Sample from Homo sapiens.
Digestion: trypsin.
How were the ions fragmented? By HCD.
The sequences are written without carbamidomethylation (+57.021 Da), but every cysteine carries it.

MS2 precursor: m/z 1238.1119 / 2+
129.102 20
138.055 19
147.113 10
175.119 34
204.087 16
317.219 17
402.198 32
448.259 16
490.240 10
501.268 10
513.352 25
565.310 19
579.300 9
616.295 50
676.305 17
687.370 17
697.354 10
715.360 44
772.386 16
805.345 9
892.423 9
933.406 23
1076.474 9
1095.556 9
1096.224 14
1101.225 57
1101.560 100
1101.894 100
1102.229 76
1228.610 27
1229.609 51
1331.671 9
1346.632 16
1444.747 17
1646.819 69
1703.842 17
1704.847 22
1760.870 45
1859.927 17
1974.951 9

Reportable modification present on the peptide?
No modifications to list.

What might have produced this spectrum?
KGTDVDVGPFLNSLVQEGEWER
Match probability: 99%

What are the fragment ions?
| m/z | ion |
|---|---|
| 175.119 | y1 |
| 490.240 | y3 |
| 676.305 | y5 |
| 805.345 | y6 |
| 933.406 | y7 |
| 1346.632 | y11 |
| 1703.842 | y14 |
| 1760.870 | y15 |
| 1859.927 | y16 |
| 1974.951 | y17 |
| 402.198 | b4 |
| 501.268 | b5 |
| 616.295 | b6 |
| 715.360 | b7 |
| 772.386 | b8 |
| 697.354 | b7-H2O |
| 687.370 | a7 |
| 1229.609 | precursor-NH3^2+ |
| 1704.847 | y14 M+1 |

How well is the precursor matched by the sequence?
Theory gives m/z 1238.1112; the error is then +0.6 ppm.

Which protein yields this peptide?
GATOR2 complex protein MIOS (MIOS, Q9NXC5), residues 502 to 523.

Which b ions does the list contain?
b4, b5, b6, b7 and b8.

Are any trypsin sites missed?
1; cleavage was missed after K1.